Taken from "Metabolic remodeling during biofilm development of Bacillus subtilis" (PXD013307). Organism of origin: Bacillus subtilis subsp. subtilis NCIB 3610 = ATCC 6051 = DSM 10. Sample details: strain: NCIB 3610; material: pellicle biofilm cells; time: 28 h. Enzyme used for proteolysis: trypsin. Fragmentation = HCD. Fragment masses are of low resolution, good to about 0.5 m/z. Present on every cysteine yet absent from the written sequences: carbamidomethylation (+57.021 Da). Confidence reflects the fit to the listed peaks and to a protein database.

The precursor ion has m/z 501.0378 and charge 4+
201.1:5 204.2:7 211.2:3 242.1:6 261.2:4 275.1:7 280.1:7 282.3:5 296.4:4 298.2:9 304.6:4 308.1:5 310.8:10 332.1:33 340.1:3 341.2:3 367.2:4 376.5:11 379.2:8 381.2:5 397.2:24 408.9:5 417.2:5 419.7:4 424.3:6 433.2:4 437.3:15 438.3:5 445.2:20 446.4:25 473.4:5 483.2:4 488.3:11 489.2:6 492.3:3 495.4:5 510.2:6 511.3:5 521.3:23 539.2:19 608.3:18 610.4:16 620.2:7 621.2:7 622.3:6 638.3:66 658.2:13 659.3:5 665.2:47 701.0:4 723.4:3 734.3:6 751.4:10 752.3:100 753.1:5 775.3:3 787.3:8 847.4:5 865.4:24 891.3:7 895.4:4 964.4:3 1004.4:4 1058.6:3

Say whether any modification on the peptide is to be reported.
None.

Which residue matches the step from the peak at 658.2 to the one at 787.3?
Peak-to-peak difference 129.1; matches glutamate (E), residue mass 129.0.

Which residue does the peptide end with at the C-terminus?
The residue is arginine (R).

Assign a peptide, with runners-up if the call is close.
RSHPLAATGLPLEGIALER, 99%

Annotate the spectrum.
{"b6++": 332.1, "b9++": 446.4, "b12++": 608.3, "b9-H2O++": 437.3, "y6+": 658.2, "y4+": 488.3, "y7+": 787.3, "b9+": 891.3, "y3+": 417.2, "b3+": 381.2, "y6+ iso1": 659.3, "b14++": 701.0, "b10+": 1004.4}

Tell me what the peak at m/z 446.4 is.
m/z 446.4 corresponds to b9++, i.e. the first 9 residues (RSHPLAATG), charge 2+.